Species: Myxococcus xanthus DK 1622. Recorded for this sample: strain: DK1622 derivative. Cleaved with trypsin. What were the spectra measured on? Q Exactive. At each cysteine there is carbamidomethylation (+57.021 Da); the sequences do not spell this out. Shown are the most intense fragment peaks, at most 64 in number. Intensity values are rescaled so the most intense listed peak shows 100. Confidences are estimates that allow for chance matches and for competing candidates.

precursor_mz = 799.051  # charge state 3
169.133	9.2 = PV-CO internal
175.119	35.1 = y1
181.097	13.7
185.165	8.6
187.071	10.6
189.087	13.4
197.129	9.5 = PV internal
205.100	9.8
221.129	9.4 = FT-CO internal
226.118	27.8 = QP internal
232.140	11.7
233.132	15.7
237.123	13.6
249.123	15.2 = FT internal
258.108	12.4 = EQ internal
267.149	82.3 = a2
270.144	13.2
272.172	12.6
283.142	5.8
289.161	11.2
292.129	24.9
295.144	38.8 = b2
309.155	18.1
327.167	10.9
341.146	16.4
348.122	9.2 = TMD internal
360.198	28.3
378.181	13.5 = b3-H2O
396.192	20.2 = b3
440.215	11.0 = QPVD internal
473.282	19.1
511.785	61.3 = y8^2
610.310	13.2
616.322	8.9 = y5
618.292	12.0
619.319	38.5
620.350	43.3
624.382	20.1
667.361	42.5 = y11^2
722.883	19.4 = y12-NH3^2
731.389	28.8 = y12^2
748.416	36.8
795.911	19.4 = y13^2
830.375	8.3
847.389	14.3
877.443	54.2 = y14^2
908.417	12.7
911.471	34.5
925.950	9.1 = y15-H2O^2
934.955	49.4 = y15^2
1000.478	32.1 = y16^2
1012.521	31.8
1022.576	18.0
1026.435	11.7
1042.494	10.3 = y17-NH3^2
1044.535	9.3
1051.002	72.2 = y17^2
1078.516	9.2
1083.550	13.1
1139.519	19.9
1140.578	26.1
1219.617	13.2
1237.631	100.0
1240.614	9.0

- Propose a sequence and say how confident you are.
  FFTMDYEQPVDHLRPWGTR
Assignment confidence: secure, 99%

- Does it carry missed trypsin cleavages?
  Missed sites: 0.